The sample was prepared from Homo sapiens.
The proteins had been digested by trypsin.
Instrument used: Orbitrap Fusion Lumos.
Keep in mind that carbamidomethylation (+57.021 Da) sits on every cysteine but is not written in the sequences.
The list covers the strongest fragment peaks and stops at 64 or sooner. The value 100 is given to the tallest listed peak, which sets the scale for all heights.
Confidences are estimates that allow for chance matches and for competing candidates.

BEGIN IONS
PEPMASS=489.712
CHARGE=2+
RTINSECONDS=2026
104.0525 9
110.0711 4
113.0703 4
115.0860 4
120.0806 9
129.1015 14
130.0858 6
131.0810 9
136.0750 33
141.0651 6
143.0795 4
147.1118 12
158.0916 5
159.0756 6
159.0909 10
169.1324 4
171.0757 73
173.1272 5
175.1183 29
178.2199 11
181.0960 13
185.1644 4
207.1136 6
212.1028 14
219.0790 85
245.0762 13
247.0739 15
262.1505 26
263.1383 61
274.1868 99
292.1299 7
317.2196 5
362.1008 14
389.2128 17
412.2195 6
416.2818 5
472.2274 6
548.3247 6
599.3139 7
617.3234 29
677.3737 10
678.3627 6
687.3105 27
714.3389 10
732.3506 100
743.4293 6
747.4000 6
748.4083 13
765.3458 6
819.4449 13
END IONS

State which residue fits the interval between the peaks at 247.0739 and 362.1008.
The separation is 115.0269, consistent with aspartate (D) at residue mass 115.0269.

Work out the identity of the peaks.
mz,ion
104.0525,imm M
158.0916,y1-NH3
175.1183,y1
219.0790,a2
245.0762,internal DE
247.0739,b2
274.1868,y2
362.1008,b3
389.2128,y3
599.3139,y5-H2O
617.3234,y5
714.3389,y6-H2O
732.3506,y6

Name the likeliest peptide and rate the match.
DMDEVDVR (confidence 99%)

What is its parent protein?
ATP-binding cassette sub-family C member 5 (ABCC5, O15440), residues 978 to 985.

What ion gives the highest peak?
m/z 732.3506 represents y6, namely the last 6 residues (DEVDVR), charge 1+.

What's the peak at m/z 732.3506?
The signal at m/z 732.3506 corresponds to y6, namely the last 6 residues (DEVDVR), charge 1+.

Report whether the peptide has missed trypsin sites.
Zero missed sites.